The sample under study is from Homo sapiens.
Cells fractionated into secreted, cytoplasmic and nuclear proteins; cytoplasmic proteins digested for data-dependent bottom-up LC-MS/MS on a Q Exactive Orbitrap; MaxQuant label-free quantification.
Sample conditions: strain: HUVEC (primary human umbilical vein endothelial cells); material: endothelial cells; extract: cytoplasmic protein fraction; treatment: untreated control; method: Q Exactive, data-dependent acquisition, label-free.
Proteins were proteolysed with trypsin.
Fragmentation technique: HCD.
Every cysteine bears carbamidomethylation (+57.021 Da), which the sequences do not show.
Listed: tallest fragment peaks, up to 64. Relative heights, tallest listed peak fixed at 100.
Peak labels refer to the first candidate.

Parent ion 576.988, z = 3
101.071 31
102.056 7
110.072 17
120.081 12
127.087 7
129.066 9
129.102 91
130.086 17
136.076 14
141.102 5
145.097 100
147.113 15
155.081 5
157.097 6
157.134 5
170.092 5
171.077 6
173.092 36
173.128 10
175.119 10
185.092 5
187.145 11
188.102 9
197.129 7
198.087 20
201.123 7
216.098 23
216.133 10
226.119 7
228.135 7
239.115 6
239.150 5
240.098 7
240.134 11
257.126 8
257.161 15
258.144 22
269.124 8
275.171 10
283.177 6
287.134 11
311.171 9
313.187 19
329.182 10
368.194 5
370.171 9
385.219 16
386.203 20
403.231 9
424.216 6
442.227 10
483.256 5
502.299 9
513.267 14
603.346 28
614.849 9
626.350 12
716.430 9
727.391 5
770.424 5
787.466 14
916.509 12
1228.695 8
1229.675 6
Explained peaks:
y1	147.113
y2	275.171
y3	403.231
y4	502.299
y5	603.346
y6	716.430
y7	787.466
y8	916.509
y11	1228.695
y11++	614.849
b2	173.092
b3	287.134
y1-H2O	129.102
y1-NH3	130.086
y2-H2O	257.161
y2-NH3	258.144
y3-H2O	385.219
y3-NH3	386.203
y14-NH3++	770.424
b2-H2O	155.081
b3-H2O	269.124
b4-H2O	370.171
b5-H2O	483.256
a2	145.097
int(PS-CO)	157.097
int(TV-CO)	173.128
int(PS)	185.092
int(NT-CO)	188.102
int(NT-H2O)	198.087
int(TV)	201.123
int(NT)	216.098
int(SK)	216.133
int(VQ)	228.135
int(QQ)	257.126
int(NTL-H2O)	311.171
int(PSK)	313.187
int(NTL)	329.182
int(PSKE)	442.227
int(PSKEA)	513.267
int(PSKEAI)	626.350
immonium Q	101.071
immonium E	102.056
Peptide matches:
1) TANTLPSKEAITVQQK	high
Formula: C74H129N21O26
Share of listed intensity explained: 80%
Backbone bonds with an ion: 11 of 15
Protein: Interleukin-1 receptor-associated kinase 4 (IRAK4, Q9NWZ3)
Position in protein: 108-123
Observed mass: 1727.942 Da
Order not fixed by the main ion series: T1-A2, T4-L5, P6-K8